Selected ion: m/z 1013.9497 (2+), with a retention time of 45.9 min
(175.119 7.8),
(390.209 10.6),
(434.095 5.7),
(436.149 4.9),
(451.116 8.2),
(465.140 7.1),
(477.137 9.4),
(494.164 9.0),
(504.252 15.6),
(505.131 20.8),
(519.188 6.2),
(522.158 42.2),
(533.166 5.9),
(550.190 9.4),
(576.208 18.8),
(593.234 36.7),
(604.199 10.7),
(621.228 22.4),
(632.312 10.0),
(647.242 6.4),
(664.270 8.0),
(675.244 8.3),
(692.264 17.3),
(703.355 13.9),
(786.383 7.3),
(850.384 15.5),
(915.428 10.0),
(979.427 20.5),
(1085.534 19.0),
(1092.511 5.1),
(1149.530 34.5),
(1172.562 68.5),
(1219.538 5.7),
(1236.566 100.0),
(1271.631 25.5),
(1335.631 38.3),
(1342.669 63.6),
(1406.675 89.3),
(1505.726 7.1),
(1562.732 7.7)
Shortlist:
- AANC(+47.98)GGVAVSGLEM(+15.99)AQNSQR [85%]
- another sequence or form [15%]
Modifications: trioxidation on C4 and oxidation on M14 | Matched intensity: 90% | Bonds covered: 14 of 19 | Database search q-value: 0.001 | Taxon: Sordaria macrospora | Order taken from the database: A1-G5, S18-Q19
Matched peaks: 175.119: y1 | 390.209: y3 | 465.140: b5 | 494.164: a6 | 504.252: y4 | 505.131: b6-NH3 | 522.158: b6 | 593.234: a7 | 604.199: b7-NH3 | 621.228: b7 | 632.312: y5 | 664.270: a8 | 675.244: b8-NH3 | 692.264: b8 | 703.355: y6 | 786.383: y7-CH4SO | 850.384: y7 | 915.428: y8-CH4SO | 979.427: y8 | 1085.534: y10-CH4SO | 1092.511: y9 | 1149.530: y10 | 1172.562: y11-CH4SO | 1219.538: y11-NH3 | 1236.566: y11 | 1271.631: y12-CH4SO | 1335.631: y12 | 1342.669: y13-CH4SO | 1406.675: y13 | 1505.726: y14

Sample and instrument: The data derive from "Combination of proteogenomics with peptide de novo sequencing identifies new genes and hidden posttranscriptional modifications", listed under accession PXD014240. The sample is from Sordaria macrospora. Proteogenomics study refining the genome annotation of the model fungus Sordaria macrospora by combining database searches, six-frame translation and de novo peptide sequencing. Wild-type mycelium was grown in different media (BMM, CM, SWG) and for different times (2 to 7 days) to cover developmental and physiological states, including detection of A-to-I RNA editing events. Protease: trypsin.